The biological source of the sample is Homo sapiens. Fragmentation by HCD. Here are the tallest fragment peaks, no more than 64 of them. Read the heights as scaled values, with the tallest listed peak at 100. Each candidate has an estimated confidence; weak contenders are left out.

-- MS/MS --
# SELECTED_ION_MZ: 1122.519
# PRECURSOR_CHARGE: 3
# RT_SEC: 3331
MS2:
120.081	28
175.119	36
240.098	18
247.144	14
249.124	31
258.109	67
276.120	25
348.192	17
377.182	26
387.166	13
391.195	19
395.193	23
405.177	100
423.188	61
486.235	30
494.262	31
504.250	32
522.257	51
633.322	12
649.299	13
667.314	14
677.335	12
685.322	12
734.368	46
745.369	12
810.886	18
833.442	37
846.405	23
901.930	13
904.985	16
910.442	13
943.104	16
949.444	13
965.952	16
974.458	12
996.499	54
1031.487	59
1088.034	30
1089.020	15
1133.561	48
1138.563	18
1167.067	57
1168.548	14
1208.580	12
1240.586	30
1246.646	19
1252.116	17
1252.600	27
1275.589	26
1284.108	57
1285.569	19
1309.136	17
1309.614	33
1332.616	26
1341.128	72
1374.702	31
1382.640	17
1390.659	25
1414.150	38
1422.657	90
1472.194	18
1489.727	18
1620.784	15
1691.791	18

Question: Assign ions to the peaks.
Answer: Imm-F = 120.081, y1+ = 175.119, int FV = 247.144, int TF = 249.124, b3-H2O+ = 258.109, b3+ = 276.120, int TFV = 348.192, int VYN = 377.182, y3+ = 391.195, a4+ = 395.193, b4-H2O+ = 405.177, b4+ = 423.188, a5+ = 494.262, b5-H2O+ = 504.250, b5+ = 522.257, y5+ = 633.322, b6-H2O+ = 667.314, b6+ = 685.322, y6+ = 734.368, y12++ = 745.369, y13++ = 810.886, y7+ = 833.442, y14++ = 846.405, y15-NH3++ = 901.930, y15++ = 910.442, y16-NH3++ = 965.952, y16++ = 974.458, y8+ = 996.499, y17++ = 1031.487, y18++ = 1088.034, y9+ = 1133.561, y19++ = 1138.563, y20++ = 1167.067, y21-CH4SO++ = 1208.580, y21++ = 1240.586, y10+ = 1246.646, y22-NH3++ = 1275.589, y22++ = 1284.108, y23-NH3++ = 1332.616, y23++ = 1341.128, y11+ = 1374.702, y24-CH4SO++ = 1390.659, y24-NH3++ = 1414.150, y24++ = 1422.657, y25++ = 1472.194, y12+ = 1489.727, y13+ = 1620.784, y14+ = 1691.791

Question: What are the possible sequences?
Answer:
  SSTFVYNSM[Oxidation]GTINQQAMDQLHYVTELTDR, 99%

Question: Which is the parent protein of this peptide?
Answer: Guanylate-binding protein 2 (GBP2, P32456), residues 123 to 151.

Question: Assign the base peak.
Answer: At m/z 405.177: b4-H2O+, corresponding to the first 4 residues (SSTF), charge 1+ after loss of water.

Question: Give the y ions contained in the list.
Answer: y1, y3, y5, y6, y7, y8, y9, y10, y11, y12, y13, y14, y15, y16, y17, y18, y19, y20, y21, y22, y23, y24 and y25.

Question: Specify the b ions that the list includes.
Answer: b3, b4, b5 and b6.